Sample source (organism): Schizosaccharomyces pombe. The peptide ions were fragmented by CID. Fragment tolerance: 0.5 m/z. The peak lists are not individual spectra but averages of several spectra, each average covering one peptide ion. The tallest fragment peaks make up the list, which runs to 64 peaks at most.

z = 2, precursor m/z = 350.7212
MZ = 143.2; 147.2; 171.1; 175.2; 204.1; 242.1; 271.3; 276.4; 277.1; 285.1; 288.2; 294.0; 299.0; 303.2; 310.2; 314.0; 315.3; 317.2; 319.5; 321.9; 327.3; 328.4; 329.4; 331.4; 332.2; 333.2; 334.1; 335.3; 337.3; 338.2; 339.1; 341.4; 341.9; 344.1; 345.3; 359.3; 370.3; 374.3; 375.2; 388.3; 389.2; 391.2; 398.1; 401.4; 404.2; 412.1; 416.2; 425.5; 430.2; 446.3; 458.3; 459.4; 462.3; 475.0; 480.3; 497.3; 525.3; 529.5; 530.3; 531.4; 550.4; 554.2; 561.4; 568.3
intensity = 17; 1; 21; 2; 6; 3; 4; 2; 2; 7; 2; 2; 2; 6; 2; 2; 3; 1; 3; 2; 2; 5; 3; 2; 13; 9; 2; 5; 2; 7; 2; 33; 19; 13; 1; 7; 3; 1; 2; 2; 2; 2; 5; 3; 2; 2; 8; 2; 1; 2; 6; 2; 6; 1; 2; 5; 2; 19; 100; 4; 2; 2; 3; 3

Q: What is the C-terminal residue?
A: Lysine (K)

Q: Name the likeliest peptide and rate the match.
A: AVNIVGK (confidence 0.99)

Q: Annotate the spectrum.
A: {"b2": 171.1, "y2": 204.1, "b3": 285.1, "y3": 303.2, "precursor-H2O 2+": 341.4, "y4": 416.2, "b5": 497.3, "y5": 530.3, "y5 isotope": 531.4}

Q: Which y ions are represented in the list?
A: y2, y3, y4 and y5.

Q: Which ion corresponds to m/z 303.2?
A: That's y3 at m/z 303.2, in other words the last 3 residues (VGK), charge 1+.

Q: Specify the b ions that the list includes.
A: b2, b3 and b5.

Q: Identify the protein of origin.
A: U3 small nucleolar RNA-associated protein 6 (utp6, O60188), residues 122 to 128.